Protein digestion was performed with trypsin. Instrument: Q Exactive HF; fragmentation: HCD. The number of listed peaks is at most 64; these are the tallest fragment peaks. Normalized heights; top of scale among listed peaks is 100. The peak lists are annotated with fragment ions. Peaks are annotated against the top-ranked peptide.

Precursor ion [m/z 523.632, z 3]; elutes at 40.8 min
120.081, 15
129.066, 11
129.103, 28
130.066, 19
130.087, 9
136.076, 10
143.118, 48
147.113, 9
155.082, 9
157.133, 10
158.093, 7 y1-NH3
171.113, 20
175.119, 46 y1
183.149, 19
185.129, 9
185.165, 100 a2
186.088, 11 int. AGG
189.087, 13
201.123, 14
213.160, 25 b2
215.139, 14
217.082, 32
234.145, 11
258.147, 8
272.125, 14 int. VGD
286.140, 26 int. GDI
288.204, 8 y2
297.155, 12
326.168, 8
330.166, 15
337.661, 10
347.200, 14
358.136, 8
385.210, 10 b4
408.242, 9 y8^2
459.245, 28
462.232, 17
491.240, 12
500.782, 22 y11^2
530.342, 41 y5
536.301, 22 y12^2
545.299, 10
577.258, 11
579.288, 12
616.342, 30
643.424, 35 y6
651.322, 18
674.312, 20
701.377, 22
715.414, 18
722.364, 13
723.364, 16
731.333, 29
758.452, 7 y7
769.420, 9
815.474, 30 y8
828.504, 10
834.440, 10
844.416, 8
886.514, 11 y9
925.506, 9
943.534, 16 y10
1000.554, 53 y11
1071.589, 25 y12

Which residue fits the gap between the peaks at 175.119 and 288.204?
The spacing comes out at 113.085. That corresponds to leucine or isoleucine (L/I), residue mass 113.084.

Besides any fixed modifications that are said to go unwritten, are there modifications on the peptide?
The answer is no.

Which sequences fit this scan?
{"LVGDIAGGAGDLGGKLR": "99%"}